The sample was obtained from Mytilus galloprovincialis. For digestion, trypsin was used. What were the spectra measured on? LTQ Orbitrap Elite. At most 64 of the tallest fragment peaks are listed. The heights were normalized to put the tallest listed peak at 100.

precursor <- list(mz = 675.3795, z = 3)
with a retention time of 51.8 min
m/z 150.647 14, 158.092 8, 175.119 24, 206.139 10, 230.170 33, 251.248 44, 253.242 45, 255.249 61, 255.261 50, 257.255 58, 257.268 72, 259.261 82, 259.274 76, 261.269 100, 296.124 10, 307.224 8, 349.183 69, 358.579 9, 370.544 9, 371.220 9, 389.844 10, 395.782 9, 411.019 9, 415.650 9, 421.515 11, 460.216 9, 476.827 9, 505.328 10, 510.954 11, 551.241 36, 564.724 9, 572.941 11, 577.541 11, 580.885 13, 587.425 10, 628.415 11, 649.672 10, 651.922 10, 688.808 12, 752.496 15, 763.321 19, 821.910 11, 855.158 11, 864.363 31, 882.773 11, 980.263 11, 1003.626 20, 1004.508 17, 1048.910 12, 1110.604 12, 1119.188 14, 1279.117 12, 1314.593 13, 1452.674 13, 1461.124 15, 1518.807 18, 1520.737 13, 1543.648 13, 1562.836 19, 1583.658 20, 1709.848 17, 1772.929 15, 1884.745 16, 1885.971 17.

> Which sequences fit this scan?
1) [+229.1629]-K[+229.1629]K[+229.1629]TDTPDSDSSR, probability 0.99

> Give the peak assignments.
  158.09 y1-NH3
  175.12 y1
  230.17 cleaved tag
  349.18 y3
  551.24 y5
  580.89 b4(2+)
  587.43 b1
  763.32 y7
  864.36 y8